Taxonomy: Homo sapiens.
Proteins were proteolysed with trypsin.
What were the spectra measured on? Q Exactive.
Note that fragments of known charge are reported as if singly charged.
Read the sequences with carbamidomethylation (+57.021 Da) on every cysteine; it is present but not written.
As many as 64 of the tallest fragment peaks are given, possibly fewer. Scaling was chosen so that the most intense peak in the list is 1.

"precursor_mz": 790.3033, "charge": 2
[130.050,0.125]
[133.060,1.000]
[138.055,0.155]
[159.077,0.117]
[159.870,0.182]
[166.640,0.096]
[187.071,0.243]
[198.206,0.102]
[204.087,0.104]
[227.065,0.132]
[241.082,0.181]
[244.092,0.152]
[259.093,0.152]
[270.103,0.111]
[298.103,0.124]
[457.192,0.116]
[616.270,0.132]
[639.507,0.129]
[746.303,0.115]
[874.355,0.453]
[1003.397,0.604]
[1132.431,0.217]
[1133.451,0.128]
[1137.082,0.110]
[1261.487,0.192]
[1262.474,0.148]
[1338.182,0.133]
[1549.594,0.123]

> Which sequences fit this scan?
SQREDEEEEEGEN
Conf.: firm

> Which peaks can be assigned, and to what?
y(1) = 133.060; b(8) = 1003.397; b(7) = 874.355; internal EG = 187.071; b(9) = 1132.431; b(10) = 1261.487; internal EE-H2O = 241.082; y(2)-H2O = 244.092; internal EE = 259.093; b(5) = 616.270; internal EG-CO = 159.077

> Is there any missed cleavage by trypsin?
Yes, 1: after R3.

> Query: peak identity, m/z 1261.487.
mz=1261.487; ion=b(10); description=the first 10 residues (SQREDEEEEE), charge 1+

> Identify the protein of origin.
Secretogranin-1 (CHGB, P05060), residues 160 to 172.

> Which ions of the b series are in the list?
b5, b7, b8, b9 and b10.